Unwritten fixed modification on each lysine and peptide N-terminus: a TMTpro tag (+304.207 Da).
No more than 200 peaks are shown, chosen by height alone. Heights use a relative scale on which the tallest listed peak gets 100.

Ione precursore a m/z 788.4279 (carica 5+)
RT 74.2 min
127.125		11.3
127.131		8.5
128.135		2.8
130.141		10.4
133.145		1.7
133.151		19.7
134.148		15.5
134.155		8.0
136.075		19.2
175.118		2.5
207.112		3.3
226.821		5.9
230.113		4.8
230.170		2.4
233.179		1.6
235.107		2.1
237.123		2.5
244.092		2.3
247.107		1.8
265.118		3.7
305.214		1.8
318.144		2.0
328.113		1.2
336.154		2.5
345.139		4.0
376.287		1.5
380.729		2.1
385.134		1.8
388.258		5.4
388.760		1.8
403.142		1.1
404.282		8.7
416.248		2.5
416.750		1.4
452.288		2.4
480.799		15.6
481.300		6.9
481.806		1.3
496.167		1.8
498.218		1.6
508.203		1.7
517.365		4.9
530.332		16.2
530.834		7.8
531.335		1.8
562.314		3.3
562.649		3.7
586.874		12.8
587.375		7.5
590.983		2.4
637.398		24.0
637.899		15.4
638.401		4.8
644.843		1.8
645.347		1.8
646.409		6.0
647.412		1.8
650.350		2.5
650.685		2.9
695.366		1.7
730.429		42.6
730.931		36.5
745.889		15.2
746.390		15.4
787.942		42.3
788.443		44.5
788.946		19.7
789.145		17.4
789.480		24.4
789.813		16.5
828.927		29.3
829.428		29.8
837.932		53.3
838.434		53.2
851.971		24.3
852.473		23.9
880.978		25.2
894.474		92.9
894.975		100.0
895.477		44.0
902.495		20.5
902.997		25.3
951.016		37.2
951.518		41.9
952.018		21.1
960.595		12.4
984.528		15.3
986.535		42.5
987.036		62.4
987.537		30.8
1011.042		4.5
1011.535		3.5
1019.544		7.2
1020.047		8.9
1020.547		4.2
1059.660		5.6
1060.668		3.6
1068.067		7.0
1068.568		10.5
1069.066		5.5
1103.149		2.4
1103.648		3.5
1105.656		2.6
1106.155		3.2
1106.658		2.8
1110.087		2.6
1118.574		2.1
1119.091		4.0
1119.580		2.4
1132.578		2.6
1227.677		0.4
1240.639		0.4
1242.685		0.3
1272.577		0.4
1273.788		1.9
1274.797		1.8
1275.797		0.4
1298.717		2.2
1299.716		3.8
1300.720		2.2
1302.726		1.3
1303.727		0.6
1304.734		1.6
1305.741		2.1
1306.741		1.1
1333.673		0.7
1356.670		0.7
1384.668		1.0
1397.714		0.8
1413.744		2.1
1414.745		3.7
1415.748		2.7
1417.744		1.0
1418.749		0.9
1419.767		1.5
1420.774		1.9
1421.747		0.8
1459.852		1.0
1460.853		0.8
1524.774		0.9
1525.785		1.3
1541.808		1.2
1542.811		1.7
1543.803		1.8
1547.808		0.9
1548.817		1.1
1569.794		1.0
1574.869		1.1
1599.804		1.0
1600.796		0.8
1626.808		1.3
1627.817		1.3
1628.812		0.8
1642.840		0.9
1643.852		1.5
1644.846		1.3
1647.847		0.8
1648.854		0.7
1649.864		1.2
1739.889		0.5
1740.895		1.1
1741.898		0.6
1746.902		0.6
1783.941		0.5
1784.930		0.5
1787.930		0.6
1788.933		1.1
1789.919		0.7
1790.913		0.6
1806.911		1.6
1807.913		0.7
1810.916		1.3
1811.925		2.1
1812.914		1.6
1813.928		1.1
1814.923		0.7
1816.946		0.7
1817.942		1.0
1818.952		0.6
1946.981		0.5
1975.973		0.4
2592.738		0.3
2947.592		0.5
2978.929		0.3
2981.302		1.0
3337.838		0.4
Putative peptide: VLENAEGDRTTPSIIAYTQDGETLVGQPAKR
How sure: 99%
Modifications: only the fixed ones
Monoisotopic mass: 3937.1042 Da
Precursor mass error: -0.3 ppm
Matched intensity: 78%
Cleavages seen: 23 of 30
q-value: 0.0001
Order not shown by the fragments: N4-D8, P12-S13, G21-E22, A29-K30
Peak identities: 175.118 -> y1 | 226.821 -> y3(3+) | 388.258 -> y4(2+) | 452.288 -> y5(2+) | 960.595 -> y6 | 480.799 -> y6(2+) | 1059.660 -> y7 | 530.332 -> y7(2+) | 586.874 -> y8(2+) | 1273.788 -> y9 | 637.398 -> y9(2+) | 1459.852 -> y11 | 730.429 -> y11(2+) | 1574.869 -> y12 | 851.971 -> y13(2+) | 902.495 -> y14(2+) | 1019.544 -> y16(2+) | 404.282 -> b1 | 517.365 -> b2 | 646.409 -> b3 | 1132.578 -> b8 | 644.843 -> b9(2+) | 695.366 -> b10(2+) | 745.889 -> b11(2+) | 837.932 -> b13(2+) | 1787.930 -> b14 | 894.474 -> b14(2+) | 951.016 -> b15(2+) | 986.535 -> b16(2+) | 1068.067 -> b17(2+) | 828.927 -> b13-H2O(2+) | 376.287 -> a1 | 207.112 -> int(AY-CO) | 230.113 -> int(TQ) | 235.107 -> int(AY) | 237.123 -> int(YT-CO) | 244.092 -> int(EN) | 247.107 -> int(YT-H2O) | 265.118 -> int(YT) | 318.144 -> int(AYT-H2O) | 336.154 -> int(AYT) | 345.139 -> int(TQD) | 403.142 -> int(DGET) | 508.203 -> int(YTQD) | 136.075 -> imm. Y | 305.214 -> cleaved tag | 127.125 -> tag reporter | 127.131 -> tag reporter | 128.135 -> tag reporter | 130.141 -> tag reporter | 133.145 -> tag reporter | 133.151 -> tag reporter | 134.148 -> tag reporter | 134.155 -> tag reporter | 388.760 -> y4(2+) isotope | 481.300 -> y6(2+) isotope | 481.806 -> y6(2+) 2nd isotope | 530.834 -> y7(2+) isotope | 531.335 -> y7(2+) 2nd isotope | 587.375 -> y8(2+) isotope | 637.899 -> y9(2+) isotope | 638.401 -> y9(2+) 2nd isotope | 645.347 -> b9(2+) isotope | 647.412 -> b3 isotope | 730.931 -> y11(2+) isotope | 746.390 -> b11(2+) isotope | 829.428 -> b13-H2O(2+) isotope | 838.434 -> b13(2+) isotope | 852.473 -> y13(2+) isotope | 894.975 -> b14(2+) isotope | 895.477 -> b14(2+) 2nd isotope | 902.997 -> y14(2+) isotope | 951.518 -> b15(2+) isotope | 952.018 -> b15(2+) 2nd isotope | 987.036 -> b16(2+) isotope | 987.537 -> b16(2+) 2nd isotope | 1020.047 -> y16(2+) isotope | 1020.547 -> y16(2+) 2nd isotope | 1060.668 -> y7 isotope | 1068.568 -> b17(2+) isotope | 1069.066 -> b17(2+) 2nd isotope | 1274.797 -> y9 isotope | 1275.797 -> y9 2nd isotope | 1460.853 -> y11 isotope | 1788.933 -> b14 isotope

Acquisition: Enzymatic digestion was performed using trypsin. The experiment used Orbitrap Fusion Lumos as its mass spectrometer.